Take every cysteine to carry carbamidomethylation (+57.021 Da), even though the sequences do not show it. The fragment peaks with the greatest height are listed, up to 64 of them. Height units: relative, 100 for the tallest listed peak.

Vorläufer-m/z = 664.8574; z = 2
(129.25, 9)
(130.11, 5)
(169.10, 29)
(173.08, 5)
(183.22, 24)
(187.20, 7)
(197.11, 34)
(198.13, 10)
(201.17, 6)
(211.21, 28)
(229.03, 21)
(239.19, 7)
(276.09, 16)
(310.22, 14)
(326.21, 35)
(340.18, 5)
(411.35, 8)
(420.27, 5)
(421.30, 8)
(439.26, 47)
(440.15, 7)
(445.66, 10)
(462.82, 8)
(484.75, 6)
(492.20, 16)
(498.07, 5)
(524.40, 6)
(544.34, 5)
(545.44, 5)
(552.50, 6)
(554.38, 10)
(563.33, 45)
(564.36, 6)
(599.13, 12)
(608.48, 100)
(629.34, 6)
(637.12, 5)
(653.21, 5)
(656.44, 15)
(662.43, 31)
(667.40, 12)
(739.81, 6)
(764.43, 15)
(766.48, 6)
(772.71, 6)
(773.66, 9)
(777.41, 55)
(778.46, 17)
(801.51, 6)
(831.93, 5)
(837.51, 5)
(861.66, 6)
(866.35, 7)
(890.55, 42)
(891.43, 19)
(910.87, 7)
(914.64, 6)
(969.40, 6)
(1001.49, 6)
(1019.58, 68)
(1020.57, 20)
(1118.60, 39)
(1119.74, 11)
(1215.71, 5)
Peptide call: LPVEIDVASETR, very high, 99%
Mass error: +1.4 ppm
Share of listed intensity explained: 67%
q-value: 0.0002
Source protein: Glutamine--fructose-6-phosphate aminotransferase [isomerizing] (glmS, A0AAX3WDS7)
Taxon: Methylorubrum extorquens
Ions assigned: a2 = 183.22, b2 = 211.21, y2 = 276.09, b3 = 310.22, a4 = 411.35, b4-H2O = 421.30, b4 = 439.26, b4 M+1 = 440.15, y8²⁺ = 445.66, y4 = 492.20, a5 = 524.40, b5 = 552.50, y5 = 563.33, y5 M+1 = 564.36, y11²⁺ = 608.48, y6 = 662.43, b6 = 667.40, b7 = 766.48, y7 = 777.41, y7 M+1 = 778.46, b8 = 837.51, y8 = 890.55, y8 M+1 = 891.43, y9-H2O = 1001.49, y9 = 1019.58, y9 M+1 = 1020.57, y10 = 1118.60, y10 M+1 = 1119.74, y11 = 1215.71

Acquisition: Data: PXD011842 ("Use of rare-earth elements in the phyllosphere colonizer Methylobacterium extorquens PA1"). This sample is of Methylorubrum extorquens PA1 origin. Cleaved with trypsin. Mass spectrometer: Orbitrap Fusion. Fragmentation method: HCD. Fragments were measured at unit resolution, so match them within 0.5 m/z.